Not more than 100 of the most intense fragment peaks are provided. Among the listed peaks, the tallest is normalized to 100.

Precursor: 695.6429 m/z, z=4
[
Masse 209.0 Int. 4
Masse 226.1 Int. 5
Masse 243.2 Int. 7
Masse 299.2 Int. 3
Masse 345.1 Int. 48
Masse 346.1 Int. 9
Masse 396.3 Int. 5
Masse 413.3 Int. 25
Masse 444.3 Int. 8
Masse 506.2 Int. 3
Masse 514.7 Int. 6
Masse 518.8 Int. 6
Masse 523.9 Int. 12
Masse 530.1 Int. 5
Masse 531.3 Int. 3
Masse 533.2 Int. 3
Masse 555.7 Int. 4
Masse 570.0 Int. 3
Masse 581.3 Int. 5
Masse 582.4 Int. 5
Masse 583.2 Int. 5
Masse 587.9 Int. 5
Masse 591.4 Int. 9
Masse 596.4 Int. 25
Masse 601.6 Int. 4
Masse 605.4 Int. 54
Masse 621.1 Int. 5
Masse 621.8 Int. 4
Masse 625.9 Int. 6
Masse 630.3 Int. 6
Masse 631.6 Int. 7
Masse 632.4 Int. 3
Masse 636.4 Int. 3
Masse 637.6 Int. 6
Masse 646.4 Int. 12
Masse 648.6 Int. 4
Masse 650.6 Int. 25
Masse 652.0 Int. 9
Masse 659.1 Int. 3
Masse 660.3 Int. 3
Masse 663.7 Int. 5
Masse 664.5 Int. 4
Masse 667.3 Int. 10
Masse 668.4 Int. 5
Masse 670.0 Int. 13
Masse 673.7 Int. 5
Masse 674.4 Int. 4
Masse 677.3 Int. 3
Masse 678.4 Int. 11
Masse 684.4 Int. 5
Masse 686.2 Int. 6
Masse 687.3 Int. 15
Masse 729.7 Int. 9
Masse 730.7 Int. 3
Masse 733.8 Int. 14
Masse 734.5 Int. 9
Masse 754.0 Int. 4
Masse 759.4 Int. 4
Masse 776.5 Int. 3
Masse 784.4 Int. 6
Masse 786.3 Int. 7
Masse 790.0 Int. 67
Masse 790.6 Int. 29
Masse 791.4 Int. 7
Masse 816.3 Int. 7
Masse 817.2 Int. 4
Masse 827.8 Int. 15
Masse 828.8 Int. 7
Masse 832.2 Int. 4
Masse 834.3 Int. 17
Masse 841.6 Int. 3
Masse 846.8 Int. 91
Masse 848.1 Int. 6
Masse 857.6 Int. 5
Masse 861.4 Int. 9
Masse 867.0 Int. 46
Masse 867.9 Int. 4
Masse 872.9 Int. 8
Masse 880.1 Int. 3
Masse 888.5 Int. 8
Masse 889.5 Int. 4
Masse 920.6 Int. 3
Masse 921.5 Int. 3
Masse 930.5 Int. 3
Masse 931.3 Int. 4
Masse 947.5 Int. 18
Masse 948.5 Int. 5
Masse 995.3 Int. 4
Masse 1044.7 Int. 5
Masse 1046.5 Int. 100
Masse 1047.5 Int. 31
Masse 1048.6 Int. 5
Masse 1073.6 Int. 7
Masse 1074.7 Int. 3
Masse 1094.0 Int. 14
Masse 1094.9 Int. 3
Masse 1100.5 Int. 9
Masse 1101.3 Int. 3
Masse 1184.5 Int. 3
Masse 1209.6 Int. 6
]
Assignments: 506.2 y4+ | 888.5 y7+ +PRE | 1073.6 y9+ +GQ | 652.0 y11++ +TK | 1100.5 y19++ | 733.8 y19+++ | 846.8 y23+++ | 243.2 b2+ +NK | 413.3 b4+ +GL | 581.3 b6+ +PA | 678.4 b7+ +P | 920.6 b9+ +IE | 790.0 b15++ or y21+++ | 827.8 y22+++ or b23-H2O+++ | 889.5 y7+ iso1 | 1074.7 y9+ iso1
Possible sequences: {"NKGLPAPIEKTISKTKGQPREPQVY": "high"}
Modifications: none
Molecular formula: C124H207N35O37
Calculated mass: 2778.5392 Da
Share of listed intensity explained: 26%
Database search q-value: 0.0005
Source protein: Immunoglobulin heavy constant gamma 2 (IGHG2, P01859)
Neutral mass: 2778.542 Da
Residues whose order the peaks leave open: N1-K2, G3-L4, P5-A6, I8-E9, K10-K14, T15-K16, G17-Q18, P19-E21, P22-Y25

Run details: Organism: Homo sapiens. Sample conditions: method: Orbitrap Fusion Lumos, chymotrypsin digest, CID. The sample was digested using chymotrypsin. Fragmentation type: CID. Fragments were measured at unit resolution, so match them within 0.5 m/z.